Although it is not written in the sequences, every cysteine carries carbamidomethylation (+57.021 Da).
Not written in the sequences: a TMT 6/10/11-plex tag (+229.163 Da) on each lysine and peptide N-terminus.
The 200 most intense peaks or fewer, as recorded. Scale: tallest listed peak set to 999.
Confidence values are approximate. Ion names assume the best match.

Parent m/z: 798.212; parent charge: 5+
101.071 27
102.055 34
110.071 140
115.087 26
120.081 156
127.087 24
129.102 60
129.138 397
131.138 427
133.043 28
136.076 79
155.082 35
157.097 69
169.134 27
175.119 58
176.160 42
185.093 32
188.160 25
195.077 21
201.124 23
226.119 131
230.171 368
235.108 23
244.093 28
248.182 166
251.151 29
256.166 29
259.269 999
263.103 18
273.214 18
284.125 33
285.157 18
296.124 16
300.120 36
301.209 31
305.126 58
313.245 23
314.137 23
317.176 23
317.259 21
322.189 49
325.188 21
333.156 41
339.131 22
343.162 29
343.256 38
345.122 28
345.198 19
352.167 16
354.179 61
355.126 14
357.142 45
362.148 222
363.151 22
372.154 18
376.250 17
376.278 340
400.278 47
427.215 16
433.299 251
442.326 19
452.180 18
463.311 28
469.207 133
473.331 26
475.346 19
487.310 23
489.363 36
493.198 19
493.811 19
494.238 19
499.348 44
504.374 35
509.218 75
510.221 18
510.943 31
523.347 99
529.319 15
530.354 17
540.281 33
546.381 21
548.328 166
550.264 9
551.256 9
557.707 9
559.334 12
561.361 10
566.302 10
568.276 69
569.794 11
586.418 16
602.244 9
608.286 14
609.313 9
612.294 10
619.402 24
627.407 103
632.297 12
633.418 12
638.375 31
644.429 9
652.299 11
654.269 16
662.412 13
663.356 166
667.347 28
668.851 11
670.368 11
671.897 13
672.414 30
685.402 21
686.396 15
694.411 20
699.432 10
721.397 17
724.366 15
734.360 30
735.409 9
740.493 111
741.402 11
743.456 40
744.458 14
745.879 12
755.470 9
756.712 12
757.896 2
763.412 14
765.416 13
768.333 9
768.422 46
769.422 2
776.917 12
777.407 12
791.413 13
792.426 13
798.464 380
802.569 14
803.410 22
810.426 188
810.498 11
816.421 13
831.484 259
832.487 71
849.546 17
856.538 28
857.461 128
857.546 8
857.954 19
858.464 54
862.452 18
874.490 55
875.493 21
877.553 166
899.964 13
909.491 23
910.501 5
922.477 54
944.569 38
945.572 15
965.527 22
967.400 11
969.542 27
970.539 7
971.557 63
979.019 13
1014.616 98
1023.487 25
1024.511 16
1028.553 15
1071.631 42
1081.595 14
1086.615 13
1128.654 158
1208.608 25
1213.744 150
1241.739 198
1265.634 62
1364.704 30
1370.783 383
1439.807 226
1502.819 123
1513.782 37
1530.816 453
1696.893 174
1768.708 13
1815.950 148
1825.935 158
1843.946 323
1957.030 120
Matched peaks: 101.071 imm Q, 102.055 imm E, 110.071 imm H, 120.081 imm F, 127.087 internal GP-CO, 129.102 internal VG-CO, 129.138 tag reporter, 131.138 tag reporter, 133.043 imm C(cam), 155.082 internal GP, 157.097 internal VG, 185.093 internal PS, 226.119 internal PQ, 230.171 cleaved tag, 235.108 internal FD-CO, 244.093 internal QD, 251.151 internal IH, 256.166 internal VVG, 263.103 internal FD, 273.214 a1, 296.124 internal PSE-H2O, 300.120 internal PSD, 301.209 b1, 314.137 internal PSE, 325.188 internal VPQ, 343.162 internal QDV, 354.179 internal PQQ, 357.142 internal GPSD, 372.154 internal QQD, 376.278 y1, 400.278 b2, 433.299 y2, 469.207 internal PQQD, 499.348 b3, 510.943 b12 3+, 548.328 y3, 568.276 internal PQQDV, 627.407 b4, 663.356 y4, 667.347 internal PQQDVV, 740.493 b5, 810.426 y5, 877.553 b6, 909.491 y6, 910.501 y6 M+1, 922.477 b15 2+, 979.019 b16 2+, 1014.616 b7, 1028.553 b17 2+, 1071.631 b8, 1128.654 b9, 1208.608 y9, 1213.744 a10, 1241.739 b10, 1265.634 y10, 1364.704 y11, 1370.783 b11, 1502.819 a12, 1513.782 b12-NH3, 1530.816 b12, 1696.893 b14-H2O, 1815.950 a15, 1825.935 b15-H2O, 1843.946 b15, 1957.030 b16
Call: AVVQIHHGGIECPSELVPQQDVVGPSDVFDN(deam)GK, almost certain, 99%
PTMs: deamidation on N31
Calculated mass: 3986.0250 Da
Explained intensity: 58%
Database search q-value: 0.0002
Protein match: Probable NADH-dependent flavin oxidoreductase YqiG (yqiG, P54524)

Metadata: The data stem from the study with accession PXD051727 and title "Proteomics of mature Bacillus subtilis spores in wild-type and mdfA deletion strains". Taxon: Bacillus subtilis PY79. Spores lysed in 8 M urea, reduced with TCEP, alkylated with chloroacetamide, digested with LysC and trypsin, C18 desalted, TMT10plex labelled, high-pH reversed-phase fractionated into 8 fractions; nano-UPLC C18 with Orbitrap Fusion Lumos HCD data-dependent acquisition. Sample details: strain: PY79; material: mature spores; extract: high pH reversed-phase peptide fraction; fraction: 3. The protease here was trypsin.